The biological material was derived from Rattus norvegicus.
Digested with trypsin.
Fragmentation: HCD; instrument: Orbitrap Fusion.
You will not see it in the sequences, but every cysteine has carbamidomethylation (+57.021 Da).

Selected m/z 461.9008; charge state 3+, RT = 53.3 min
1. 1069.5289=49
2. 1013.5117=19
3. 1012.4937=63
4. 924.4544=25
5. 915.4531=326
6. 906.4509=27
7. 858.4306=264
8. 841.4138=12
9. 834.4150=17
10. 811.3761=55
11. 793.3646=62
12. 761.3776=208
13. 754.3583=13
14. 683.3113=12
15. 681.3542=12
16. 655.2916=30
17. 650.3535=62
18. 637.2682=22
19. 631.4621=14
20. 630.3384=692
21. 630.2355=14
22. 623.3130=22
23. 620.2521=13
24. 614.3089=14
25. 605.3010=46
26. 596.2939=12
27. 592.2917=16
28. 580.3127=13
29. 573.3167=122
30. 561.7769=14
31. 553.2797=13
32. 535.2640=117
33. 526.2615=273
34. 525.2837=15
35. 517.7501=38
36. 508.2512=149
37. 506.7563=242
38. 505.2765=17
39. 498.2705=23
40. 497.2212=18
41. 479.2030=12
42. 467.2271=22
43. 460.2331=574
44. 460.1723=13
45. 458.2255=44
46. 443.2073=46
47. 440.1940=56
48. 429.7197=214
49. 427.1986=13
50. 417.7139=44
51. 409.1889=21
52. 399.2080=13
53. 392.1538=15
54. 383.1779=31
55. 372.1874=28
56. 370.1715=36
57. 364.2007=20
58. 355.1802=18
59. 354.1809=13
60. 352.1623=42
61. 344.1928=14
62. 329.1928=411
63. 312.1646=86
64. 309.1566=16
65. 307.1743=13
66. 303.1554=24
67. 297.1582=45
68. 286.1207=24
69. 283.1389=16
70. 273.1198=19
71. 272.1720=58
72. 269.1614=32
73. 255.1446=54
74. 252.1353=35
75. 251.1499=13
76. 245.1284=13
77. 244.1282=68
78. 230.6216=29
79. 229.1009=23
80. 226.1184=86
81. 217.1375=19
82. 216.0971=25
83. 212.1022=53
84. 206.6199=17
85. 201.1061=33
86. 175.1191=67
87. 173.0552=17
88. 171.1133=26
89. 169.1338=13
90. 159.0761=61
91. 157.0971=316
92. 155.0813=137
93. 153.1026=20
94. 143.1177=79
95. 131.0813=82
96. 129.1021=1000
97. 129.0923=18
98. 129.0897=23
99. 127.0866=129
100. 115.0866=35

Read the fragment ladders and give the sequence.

A precursor at m/z 461.9008 with charge 3+ means a neutral mass of 1382.681 Da.

y series, reading in from the C-terminus, initial value water plus a proton (19.018):
y1 175.1191: +156.1013 = R
y2 272.1720: +97.0529 = P
y3 329.1928: +57.0208 = G
y4 460.2331: +131.0403 = M
y5 573.3167: +113.0836 = L/I
y6 630.3384: +57.0217 = G
y7 761.3776: +131.0392 = M
y8 858.4306: +97.0530 = P
y9 915.4531: +57.0225 = G
y11 1069.5289: +154.0758 = perhaps G + P (order unknown)
How far from the last y ion to MH+? 314.16 = perhaps K + W (order unknown)

b series | from N-terminus | start H+ (1.007):
b ion 157.0971: +156.0898 = perhaps R, or G + V (order unknown)
b ion 244.1282: +87.0311 = S
b ion 372.1874: +128.0592 = perhaps Q, or A + G (order unknown)
b ion 526.2615: +154.0741 = perhaps G + P (order unknown)
b ion 623.3130: +97.0515 = P
b ion 754.3583: +131.0453 = M
b ion 811.3761: +57.0178 = G
b ion 924.4544: +113.0783 = L/I

Given the precursor mass, the b ion at 244.1282 and the y ion at 1069.5289 break bonds that are 71.04 apart: A
Given the precursor mass, the b ion at 372.1874 and the y ion at 1069.5289 break bonds that are 57.02 apart: G
Given the precursor mass, the b ion at 372.1874 and the y ion at 915.4531 break bonds that are 97.05 apart: P

Result: <gap 156.0898>SAGPGPMGLMGPR, incomplete where a mass is shown. Read L as L or I.

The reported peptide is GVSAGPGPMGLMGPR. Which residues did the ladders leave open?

GV weighs 156.090, for the gap of 156.0898.
Its calculated mass is 1382.680 Da, and the precursor gives 1382.681.

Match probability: 0.99
Ions assigned: 127.09 [internal-GP-CO], 129.10 [a2], 131.08 [internal-SA-CO], 143.12 [internal-GL-CO], 155.08 [internal-GP], 157.10 [b2], 159.08 [internal-SA], 171.11 [internal-GL], 175.12 [y1], 201.11 [internal-PM-CO], 212.10 [internal-GPG], 216.10 [internal-SAG], 226.12 [b3-H2O], 229.10 [internal-PM], 230.62 [y4(2+)], 244.13 [b3], 252.14 [internal-PGP], 255.14 [y2-NH3], 272.17 [y2], 283.14 [internal-AGPG], 286.12 [internal-GPM], 297.16 [b4-H2O], 309.16 [internal-GPGP], 312.16 [y3-NH3], 329.19 [y3], 344.19 [a5], 354.18 [b5-H2O], 372.19 [b5], 399.21 [internal-PMGL], 429.72 [y8(2+)], 440.19 [internal-PGPMG], 443.21 [y4-NH3], 458.23 [y9(2+)], 460.23 [y4], 498.27 [a7], 506.76 [y10(2+)], 508.25 [b7-H2O], 526.26 [b7], 535.26 [y11(2+)], 553.28 [internal-PGPMGL], 573.32 [y5], 605.30 [b8-H2O], 623.31 [b8], 630.34 [y6], 754.36 [b9], 761.38 [y7], 793.36 [b10-H2O], 811.38 [b10], 841.41 [y8-NH3], 858.43 [y8], 906.45 [b11-H2O], 915.45 [y9], 924.45 [b11], 1069.53 [y11]